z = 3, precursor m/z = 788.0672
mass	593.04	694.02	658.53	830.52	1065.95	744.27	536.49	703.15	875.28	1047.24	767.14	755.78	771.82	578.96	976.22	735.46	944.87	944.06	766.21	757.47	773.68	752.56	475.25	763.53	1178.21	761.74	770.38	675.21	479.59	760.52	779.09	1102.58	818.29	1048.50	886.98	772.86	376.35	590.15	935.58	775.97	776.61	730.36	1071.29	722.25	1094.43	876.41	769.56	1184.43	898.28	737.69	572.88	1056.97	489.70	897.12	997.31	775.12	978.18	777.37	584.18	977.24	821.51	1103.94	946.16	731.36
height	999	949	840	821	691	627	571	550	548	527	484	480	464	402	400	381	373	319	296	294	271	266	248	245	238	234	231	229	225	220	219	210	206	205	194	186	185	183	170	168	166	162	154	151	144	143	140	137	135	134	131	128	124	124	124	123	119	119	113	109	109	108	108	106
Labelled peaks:
* 475.25 = y4
* 590.15 = y5
* 703.15 = y6
* 875.28 = y8
* 976.22 = y9
* 1047.24 = y10
* 1178.21 = y11
* 1071.29 = b7
* 536.49 = b7^2+
* 1184.43 = b8
* 593.04 = b8^2+
* 658.53 = b9^2+
* 694.02 = b10^2+
* 744.27 = b11^2+
* 830.52 = b13^2+
* 886.98 = b14^2+
* 944.87 = b15^2+
* 1065.95 = b17^2+
* 1094.43 = b18^2+
* 735.46 = b11-H2O^2+
* 1056.97 = b17-H2O^2+
* 818.29 = y7 or y15^2+
* 876.41 = y8 13C
* 977.24 = y9 13C
Match: (tmt)-VREITENLMATGDLDQDGR
P(correct): 99%
PTMs: a TMT 6/10/11-plex tag on the N-terminus
Calculated monoisotopic mass: 2361.1797 Da
Precursor mass error: +0.0 ppm
Cleavages seen: 10 of 18
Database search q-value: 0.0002
Protein's organism: Homo sapiens
Measured neutral mass: 2361.180 Da

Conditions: Species of origin: Homo sapiens. Recorded for this sample: run type: fraction series; material: hiPSC-derived pancreatic endocrine cells and adult pancreatic islets (mixed in TMT pool); extract: basic pH reversed-phase peptide fraction. Digestion was done with trypsin. Instrument = Orbitrap Fusion; fragmentation = CID. MS2 resolution: low (0.5 m/z tolerance).